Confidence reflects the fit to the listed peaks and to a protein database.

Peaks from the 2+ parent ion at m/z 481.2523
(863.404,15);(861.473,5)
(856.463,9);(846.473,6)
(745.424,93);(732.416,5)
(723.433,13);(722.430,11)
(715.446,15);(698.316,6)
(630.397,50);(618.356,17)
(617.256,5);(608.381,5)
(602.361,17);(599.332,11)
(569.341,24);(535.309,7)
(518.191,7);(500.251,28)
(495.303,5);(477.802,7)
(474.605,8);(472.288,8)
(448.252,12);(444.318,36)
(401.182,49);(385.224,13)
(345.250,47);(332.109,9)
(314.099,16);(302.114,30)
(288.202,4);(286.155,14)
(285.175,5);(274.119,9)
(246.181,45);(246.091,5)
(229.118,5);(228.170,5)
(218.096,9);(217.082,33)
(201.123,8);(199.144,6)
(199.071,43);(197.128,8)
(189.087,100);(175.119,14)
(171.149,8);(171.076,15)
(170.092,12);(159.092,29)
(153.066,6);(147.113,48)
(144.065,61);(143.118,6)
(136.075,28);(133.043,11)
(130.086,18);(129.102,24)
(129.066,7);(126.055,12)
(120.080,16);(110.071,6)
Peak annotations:
147.113,y1
246.181,y2
345.250,y3
444.318,y4
630.397,y5
745.424,y6
846.473,y7
217.082,b2
332.109,b3
518.191,b4
617.256,b5
129.102,y1-H2O
130.086,y1-NH3
228.170,y2-H2O
199.071,b2-H2O
314.099,b3-H2O
698.316,b6-H2O
189.087,a2
171.149,VV-CO internal
199.144,VV internal
274.119,DW-CO internal
286.155,WV internal
302.114,DW internal
385.224,WVV internal
401.182,DWV internal
500.251,DWVV internal
159.092,imm(W)
Leading candidate: DTDWVVVK
Assignment confidence: high, 99%
Other contenders: none
PTMs: none; Chemical formula: C44H68N10O14; Mass error: -1.7 ppm; Bonds covered: 7 of 7; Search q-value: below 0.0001; Protein: Phosphatidylinositol 4-kinase type 2-alpha (PI4K2A, Q9BTU6); Organism: Homo sapiens; Stretches of unproven order: none

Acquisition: Species: Homo sapiens. RPE pellets freeze/thawed, differential centrifugation to organelle-enriched fraction; surfactant cocktail extraction, precipitation, on-pellet tryptic digestion; nano-LC (65 cm C18, 180 min) Orbitrap Fusion Lumos DDA, HCD, 240k MS1 (IonStar label-free). Conditions of this sample: material: retinal pigment epithelium, organelle-enriched fraction; clinical group: no AMD (Minnesota Grading System stage 1). Enzymatic digestion was performed using trypsin. The peptides were measured on Orbitrap Fusion Lumos.